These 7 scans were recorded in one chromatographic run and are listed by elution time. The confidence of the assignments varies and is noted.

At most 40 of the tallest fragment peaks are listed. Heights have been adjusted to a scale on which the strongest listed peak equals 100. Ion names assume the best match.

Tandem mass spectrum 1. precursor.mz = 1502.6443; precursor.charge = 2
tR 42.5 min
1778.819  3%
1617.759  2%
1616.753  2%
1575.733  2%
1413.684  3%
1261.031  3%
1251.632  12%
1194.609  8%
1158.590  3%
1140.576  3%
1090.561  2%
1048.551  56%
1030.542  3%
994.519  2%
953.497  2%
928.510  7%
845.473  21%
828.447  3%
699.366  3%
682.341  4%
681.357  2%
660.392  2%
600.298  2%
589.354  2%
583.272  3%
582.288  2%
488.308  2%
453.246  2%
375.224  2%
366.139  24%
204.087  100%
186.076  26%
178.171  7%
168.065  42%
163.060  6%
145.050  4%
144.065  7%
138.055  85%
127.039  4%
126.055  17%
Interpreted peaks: 375.22 y3, 488.31 y4, 589.35 y5, 660.39 y6, 600.30 b6, 699.37 b7, 453.25 b5-18, 582.29 b6-18, 583.27 b6-17, 681.36 b7-18, 682.34 b7-17, 138.06 oxonium HexNAc fragment, 144.07 oxonium HexNAc fragment, 168.07 oxonium HexNAc-2H2O, 186.08 oxonium HexNAc-H2O, 204.09 oxonium HexNAc, 366.14 oxonium HexHexNAc, 845.47 Y0, 1048.55 Y1, 1194.61 Y1+Fuc, 1251.63 Y2, 1413.68 Y3, 1575.73 Y4
Top candidate: ANATIEVK, glycosylated (about 2159 Da of glycan, composition uncertain) [0.90]

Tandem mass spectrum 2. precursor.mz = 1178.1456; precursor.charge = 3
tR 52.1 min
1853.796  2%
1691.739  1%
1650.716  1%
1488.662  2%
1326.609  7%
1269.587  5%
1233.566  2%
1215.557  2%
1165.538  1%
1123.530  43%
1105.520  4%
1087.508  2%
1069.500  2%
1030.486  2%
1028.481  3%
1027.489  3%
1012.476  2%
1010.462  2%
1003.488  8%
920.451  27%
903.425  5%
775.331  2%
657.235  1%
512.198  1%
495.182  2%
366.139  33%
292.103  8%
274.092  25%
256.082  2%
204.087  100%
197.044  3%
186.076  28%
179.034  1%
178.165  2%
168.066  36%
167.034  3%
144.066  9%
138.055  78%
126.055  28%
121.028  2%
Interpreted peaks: none
Top candidate: none found

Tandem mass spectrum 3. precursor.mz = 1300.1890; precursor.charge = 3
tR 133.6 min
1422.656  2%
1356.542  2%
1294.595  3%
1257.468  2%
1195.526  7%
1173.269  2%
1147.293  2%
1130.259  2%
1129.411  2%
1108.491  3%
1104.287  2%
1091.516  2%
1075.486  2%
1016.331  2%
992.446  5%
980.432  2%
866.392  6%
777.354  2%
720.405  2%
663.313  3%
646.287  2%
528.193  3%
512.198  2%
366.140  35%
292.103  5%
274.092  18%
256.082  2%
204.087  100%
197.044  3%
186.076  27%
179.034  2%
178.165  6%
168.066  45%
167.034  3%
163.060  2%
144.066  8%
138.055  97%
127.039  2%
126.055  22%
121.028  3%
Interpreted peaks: none
Top candidate: unknown

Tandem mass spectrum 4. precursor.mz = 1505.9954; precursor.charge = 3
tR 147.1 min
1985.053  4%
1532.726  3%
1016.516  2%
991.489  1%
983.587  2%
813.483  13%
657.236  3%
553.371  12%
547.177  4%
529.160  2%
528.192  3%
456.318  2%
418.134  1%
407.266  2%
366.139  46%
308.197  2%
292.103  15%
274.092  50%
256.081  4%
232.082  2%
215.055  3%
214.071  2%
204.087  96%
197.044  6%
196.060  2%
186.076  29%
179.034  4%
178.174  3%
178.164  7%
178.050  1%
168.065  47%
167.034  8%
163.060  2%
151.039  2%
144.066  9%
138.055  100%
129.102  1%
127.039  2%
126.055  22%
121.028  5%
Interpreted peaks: none
Top candidate: unknown

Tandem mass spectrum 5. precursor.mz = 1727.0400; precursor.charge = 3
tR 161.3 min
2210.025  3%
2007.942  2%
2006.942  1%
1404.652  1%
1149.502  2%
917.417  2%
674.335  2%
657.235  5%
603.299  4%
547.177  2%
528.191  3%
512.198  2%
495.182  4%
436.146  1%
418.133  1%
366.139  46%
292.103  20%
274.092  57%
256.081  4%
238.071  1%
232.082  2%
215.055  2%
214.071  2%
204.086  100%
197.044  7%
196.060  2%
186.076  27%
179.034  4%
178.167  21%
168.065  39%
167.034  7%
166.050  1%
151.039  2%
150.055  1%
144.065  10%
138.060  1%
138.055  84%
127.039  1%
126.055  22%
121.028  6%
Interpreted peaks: 603.30 y5, 674.34 y6, 917.42 y8, 1149.50 y10, 1404.65 b13, 138.06 oxonium HexNAc fragment, 144.07 oxonium HexNAc fragment, 168.07 oxonium HexNAc-2H2O, 186.08 oxonium HexNAc-H2O, 204.09 oxonium HexNAc, 366.14 oxonium HexHexNAc, 512.20 oxonium HexHexNAcFuc, 528.19 oxonium Hex2HexNAc, 2006.94 Y0, 2210.03 Y1, 2007.94 Y0 isotope
Top candidate: AVISMLNETMNEAPEETK plus an N-glycan near 3172 Da; its composition is open [0.90]

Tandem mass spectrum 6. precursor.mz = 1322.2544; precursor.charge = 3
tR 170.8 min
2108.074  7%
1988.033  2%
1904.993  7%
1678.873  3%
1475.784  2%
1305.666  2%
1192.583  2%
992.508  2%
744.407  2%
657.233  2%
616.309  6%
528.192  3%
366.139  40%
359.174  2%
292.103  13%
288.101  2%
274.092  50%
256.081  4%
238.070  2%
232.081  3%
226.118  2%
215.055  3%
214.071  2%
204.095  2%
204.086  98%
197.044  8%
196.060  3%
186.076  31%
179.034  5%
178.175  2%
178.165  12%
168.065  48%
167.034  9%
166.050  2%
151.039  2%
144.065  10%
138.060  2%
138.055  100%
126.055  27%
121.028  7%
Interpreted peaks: none
Top candidate: not identified

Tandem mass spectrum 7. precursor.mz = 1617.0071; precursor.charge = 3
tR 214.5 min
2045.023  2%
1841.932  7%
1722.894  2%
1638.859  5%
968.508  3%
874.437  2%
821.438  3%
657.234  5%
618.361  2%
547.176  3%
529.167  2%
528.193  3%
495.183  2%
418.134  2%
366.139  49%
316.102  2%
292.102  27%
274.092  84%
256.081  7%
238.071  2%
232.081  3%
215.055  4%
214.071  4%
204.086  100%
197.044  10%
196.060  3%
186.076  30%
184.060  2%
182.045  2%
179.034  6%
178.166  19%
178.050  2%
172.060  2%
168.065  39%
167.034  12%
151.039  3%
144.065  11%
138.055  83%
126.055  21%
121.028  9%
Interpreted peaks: none
Top candidate: no reliable match

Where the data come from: Recorded for this sample: organism: Mus musculus; material: brain; treatment: untreated; extract: C18 desalting, MAX then HILIC glycopeptide enrichment. The peptides result from digestion with trypsin. Spectra were recorded on Orbitrap Fusion Lumos using HCD fragmentation.